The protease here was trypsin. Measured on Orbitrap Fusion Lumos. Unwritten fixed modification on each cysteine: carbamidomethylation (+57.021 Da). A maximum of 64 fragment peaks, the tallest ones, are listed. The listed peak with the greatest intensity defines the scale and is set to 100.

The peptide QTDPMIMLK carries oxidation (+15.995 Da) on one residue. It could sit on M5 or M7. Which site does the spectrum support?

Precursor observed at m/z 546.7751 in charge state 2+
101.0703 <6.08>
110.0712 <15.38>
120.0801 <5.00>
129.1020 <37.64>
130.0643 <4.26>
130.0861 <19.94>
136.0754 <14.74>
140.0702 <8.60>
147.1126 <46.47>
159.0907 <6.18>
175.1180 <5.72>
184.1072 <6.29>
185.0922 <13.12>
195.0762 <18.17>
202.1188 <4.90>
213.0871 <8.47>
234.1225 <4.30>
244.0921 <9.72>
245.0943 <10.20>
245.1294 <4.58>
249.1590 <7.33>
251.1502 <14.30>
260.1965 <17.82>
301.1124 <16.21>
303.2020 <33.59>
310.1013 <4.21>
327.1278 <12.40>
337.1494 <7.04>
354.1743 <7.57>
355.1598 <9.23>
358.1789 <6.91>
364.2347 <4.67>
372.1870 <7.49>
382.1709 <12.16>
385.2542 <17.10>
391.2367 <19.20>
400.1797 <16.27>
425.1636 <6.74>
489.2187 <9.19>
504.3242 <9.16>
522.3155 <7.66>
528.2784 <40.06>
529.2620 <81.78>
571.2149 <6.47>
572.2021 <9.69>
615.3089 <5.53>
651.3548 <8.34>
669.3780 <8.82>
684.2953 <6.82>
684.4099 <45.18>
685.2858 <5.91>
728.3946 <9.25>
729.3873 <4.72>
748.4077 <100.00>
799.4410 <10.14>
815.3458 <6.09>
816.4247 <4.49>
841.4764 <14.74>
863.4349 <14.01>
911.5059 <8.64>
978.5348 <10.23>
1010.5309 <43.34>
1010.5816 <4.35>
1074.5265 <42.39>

y3+ at 391.2367 and y4+ at 504.3242 can be matched with the modification on M5, but not with it on M7. Answer: M5 (QTDPM[+15.9949]IMLK).

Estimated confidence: high, 99%
Matched peaks:
147.1126 → y1+
260.1965 → y2+
391.2367 → y3+
504.3242 → y4+
651.3548 → y5+
748.4077 → y6+
863.4349 → y7+
129.1020 → y1-H2O+
130.0861 → y1-NH3+
684.4099 → y6-CH4SO+
799.4410 → y7-CH4SO+
213.0871 → b2-NH3+
327.1278 → b3-H2O+
425.1636 → b4-NH3+
571.2149 → b5-H2O+
572.2021 → b5-NH3+
684.2953 → b6-H2O+
685.2858 → b6-NH3+
815.3458 → b7-H2O+
101.0703 → a1+
202.1188 → a2+
358.1789 → int PM[+15.9949]I
489.2187 → int PM[+15.9949]IM
Probably mixed in: NEEEKVEIFHPLR [z=3] - y1+ 175.1180, b2+ 244.0921, y3+ 385.2542, y4+ 522.3155, y5+ 669.3780, y7+ 911.5059, y8+ 1010.5816